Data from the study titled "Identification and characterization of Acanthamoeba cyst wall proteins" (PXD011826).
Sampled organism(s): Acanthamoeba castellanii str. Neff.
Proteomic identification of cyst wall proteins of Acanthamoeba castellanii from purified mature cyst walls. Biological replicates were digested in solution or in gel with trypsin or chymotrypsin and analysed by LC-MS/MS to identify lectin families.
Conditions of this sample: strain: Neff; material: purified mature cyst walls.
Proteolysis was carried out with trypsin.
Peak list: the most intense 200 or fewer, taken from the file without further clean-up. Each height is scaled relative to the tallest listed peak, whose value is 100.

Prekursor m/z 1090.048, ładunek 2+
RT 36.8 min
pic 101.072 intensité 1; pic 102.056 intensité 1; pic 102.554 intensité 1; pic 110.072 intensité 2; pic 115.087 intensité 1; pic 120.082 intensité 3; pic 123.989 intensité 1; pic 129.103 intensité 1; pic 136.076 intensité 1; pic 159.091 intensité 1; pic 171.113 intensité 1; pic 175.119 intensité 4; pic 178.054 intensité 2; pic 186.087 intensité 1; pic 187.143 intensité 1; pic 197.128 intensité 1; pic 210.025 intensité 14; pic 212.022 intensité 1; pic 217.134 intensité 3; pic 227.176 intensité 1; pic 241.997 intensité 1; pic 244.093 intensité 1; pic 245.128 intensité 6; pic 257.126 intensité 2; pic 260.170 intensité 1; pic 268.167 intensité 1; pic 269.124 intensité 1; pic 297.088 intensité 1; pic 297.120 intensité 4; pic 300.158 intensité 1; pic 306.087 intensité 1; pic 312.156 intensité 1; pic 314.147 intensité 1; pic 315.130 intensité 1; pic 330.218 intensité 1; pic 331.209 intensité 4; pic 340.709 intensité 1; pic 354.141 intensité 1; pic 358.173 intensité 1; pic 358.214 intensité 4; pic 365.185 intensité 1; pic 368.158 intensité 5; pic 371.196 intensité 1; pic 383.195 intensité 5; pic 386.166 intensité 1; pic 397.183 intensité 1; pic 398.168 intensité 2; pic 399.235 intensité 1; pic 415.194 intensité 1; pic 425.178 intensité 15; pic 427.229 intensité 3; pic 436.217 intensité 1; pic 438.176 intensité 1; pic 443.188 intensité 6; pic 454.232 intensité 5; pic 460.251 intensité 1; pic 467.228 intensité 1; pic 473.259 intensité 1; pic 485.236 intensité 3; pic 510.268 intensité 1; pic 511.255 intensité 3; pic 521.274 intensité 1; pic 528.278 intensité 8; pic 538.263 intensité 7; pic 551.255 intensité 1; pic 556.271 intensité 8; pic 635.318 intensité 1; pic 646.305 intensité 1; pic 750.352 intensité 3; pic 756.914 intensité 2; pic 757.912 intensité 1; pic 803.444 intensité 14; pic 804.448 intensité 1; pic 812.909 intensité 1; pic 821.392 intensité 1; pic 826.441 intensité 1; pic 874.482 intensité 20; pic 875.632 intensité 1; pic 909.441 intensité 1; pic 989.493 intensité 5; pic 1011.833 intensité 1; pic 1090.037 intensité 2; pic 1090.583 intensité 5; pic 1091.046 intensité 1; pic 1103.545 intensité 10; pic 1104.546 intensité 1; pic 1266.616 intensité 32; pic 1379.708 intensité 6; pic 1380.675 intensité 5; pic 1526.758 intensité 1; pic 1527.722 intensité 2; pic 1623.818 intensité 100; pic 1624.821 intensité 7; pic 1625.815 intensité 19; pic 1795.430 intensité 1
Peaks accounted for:
102.06  a1
120.08  imm F
136.08  imm Y
171.11  int. GL
175.12  y1
186.09  int. GGA
217.13  int. PF-CO
244.09  b3
245.13  int. PF
257.13  int. GGAA
268.17  int. GLP
297.12  b4-H2O
315.13  b4
331.21  y3
358.17  a5
358.21  int. LPF
368.16  b5-H2O
386.17  b5
398.17  int. NDAP
415.19  a6
425.18  b6-H2O
443.19  b6
460.25  y4
521.27  int. PFIY
528.28  a7
538.26  b7-H2O
556.27  b7
635.32  b8-H2O
803.44  y7
804.45  y7 isotope
874.48  y8
989.49  y9
1090.04  p++
1103.55  y10
1104.55  y10 isotope
1266.62  y11
1379.71  y12
1526.76  y13
1623.82  y14
1624.82  y14 isotope
Proposed peptide: EGGAAGLPFIYNDAPFVEGVR
Match confidence: high, 99%
Modifications: none; Monoisotopic mass: 2178.0746 Da; Share of listed intensity explained: 74%; Bond coverage: 15 of 20; Protein's organism: Acanthamoeba castellanii; Order not shown by the fragments: E1-G3, P15-V17, G19-V20